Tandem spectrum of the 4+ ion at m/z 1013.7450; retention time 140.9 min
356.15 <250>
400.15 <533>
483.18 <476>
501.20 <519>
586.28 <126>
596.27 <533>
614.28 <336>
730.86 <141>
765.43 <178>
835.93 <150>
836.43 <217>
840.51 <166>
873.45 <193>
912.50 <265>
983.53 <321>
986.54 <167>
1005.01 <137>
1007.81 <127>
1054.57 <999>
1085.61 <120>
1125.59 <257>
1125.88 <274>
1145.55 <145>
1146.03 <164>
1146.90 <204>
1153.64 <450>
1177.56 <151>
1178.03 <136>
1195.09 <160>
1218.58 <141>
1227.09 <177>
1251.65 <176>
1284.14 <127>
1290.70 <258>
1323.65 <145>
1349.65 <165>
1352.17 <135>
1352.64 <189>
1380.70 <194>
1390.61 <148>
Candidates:
1. MMHTIPEEPVLAHIVSQM(+15.99)ENESNQHVAAFTYNVLR, 0.90
Mass error: +2.9 ppm
Stretches of unproven order: M1-H3, P6-A12, H13-I14, S16-Q24, T30-R35
Ion assignments:
ion	m/z
y6	765.43
y7	912.50
y8	983.53
y9	1054.57
y10	1153.64
y11	1290.70
y20²⁺	1177.56
y21²⁺	1227.09
y23²⁺	1352.17
y30³⁺	1146.90
b3	400.15
b4	501.20
b5	614.28
b12	1349.65
y20-CH4SO²⁺	1145.55
y21-CH4SO²⁺	1195.09
y21-NH3²⁺	1218.58
b4-H2O	483.18
b5-H2O	596.27
a5	586.28
int PEE	356.15

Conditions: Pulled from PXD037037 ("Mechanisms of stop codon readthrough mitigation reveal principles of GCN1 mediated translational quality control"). Organisms in this study: Caenorhabditis elegans and Homo sapiens. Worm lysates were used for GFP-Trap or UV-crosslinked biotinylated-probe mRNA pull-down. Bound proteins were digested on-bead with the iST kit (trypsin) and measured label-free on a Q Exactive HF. Cleavage enzyme: trypsin. The fragmentation method was HCD, and the measurements were made on Q Exactive HF.